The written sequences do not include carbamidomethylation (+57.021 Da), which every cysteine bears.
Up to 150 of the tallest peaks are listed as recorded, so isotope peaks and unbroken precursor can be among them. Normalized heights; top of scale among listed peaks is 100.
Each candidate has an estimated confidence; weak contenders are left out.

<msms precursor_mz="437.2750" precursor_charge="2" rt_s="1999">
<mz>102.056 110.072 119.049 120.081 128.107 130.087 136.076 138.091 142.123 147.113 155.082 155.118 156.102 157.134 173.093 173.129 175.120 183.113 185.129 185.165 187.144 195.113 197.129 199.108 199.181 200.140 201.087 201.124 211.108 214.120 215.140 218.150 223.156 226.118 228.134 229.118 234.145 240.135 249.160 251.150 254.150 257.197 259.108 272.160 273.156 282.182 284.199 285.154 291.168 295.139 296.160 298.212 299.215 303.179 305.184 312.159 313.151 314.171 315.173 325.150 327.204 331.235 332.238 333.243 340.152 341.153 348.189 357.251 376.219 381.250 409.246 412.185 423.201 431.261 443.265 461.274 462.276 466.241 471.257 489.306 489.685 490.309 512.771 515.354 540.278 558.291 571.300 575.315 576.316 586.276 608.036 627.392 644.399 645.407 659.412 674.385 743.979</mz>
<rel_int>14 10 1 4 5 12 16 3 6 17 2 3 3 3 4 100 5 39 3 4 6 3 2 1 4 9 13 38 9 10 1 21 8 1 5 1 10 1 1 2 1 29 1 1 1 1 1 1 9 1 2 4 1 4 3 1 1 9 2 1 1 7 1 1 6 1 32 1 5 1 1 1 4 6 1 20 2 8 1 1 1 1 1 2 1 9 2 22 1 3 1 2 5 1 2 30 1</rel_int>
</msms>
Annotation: 147.113 (y(1) +K), 234.145 (y(2) +S), 305.184 (y(3) +A), 376.219 (y(4) +A), 489.306 (y(5) +I), 659.412 (y(7) +GL), 215.140 (b(2) +LT), 272.160 (b(3) +G), 130.087 (y(1)-NH3), 197.129 (b(2)-H2O), 254.150 (b(3)-H2O), 187.144 (a(2)), 490.309 (y(5) isotope)
Top hit: LTGLIAASK
Confidence: 90%
Theoretical neutral mass: 872.5331 Da; Bonds covered: 7 of 8; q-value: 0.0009; Protein match: Glycerol-3-phosphate dehydrogenase [NAD(P)+] (gpsA, A0AA87NKL8); Measured neutral mass: 872.535 Da

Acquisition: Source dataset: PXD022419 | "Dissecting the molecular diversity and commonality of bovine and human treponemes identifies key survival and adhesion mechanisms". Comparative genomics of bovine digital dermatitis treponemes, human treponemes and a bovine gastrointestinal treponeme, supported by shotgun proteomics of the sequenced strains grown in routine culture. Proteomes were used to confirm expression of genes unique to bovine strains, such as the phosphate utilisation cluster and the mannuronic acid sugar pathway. Protein cleavage by trypsin. What were the spectra measured on? Q Exactive.